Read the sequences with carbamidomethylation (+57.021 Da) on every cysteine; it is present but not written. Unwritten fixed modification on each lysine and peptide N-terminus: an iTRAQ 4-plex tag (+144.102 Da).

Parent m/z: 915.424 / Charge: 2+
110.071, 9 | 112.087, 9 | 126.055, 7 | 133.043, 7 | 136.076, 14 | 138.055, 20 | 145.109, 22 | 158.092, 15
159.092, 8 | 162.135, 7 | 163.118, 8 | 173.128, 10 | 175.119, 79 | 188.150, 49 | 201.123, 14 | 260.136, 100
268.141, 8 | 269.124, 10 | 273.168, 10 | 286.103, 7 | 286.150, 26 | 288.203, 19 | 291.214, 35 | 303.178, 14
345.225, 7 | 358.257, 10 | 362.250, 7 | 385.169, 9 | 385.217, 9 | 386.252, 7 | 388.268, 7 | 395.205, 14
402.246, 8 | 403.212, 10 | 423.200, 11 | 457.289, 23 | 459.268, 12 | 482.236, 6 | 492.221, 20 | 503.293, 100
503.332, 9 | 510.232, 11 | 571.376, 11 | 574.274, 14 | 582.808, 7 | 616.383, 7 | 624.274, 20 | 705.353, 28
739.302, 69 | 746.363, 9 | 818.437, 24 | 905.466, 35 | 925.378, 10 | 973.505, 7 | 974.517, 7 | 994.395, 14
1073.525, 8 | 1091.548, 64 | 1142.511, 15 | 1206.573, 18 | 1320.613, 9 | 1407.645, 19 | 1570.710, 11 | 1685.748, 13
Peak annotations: 175.119 y1 | 303.178 y2 | 402.246 y3 | 503.293 y4 | 705.353 y6 | 818.437 y7 | 905.466 y8 | 1091.548 y9 | 1206.573 y10 | 1320.613 y11 | 1407.645 y12 | 1570.710 y13 | 260.136 b1 | 423.200 b2 | 510.232 b3 | 624.274 b4 | 739.302 b5 | 925.378 b6 | 158.092 y1-NH3 | 286.150 y2-NH3 | 385.217 y3-NH3 | 492.221 b3-H2O | 994.395 b7-H2O | 395.205 a2 | 482.236 a3 | 173.128 SL-CO internal | 201.123 SL internal | 112.087 immonium R-NH3 | 136.076 immonium Y | 159.092 immonium W | 145.109 whole tag
Suggested sequence: DYSNDWSLSDTVQR
Estimated probability: 99%
Formula: C75[13C]3H116N21[15N]O29 | Theoretical neutral mass: 1828.8350 Da | Matched intensity: 67% | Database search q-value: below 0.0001 | Protein match: Spermatogenesis-defective protein 39 homolog (Vipas39, Q8BGQ1) | Observed mass: 1828.833 Da | Stretches of unproven order: S9-D10

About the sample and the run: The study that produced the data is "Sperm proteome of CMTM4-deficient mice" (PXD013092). Taxonomy: Mus musculus. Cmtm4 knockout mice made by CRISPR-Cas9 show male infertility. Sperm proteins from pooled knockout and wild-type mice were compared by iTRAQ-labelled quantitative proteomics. Sample conditions: material: sperm; itraq mix: Cmtm4 knockout and wild type. The enzyme used for digestion was trypsin. Instrument used: Q Exactive.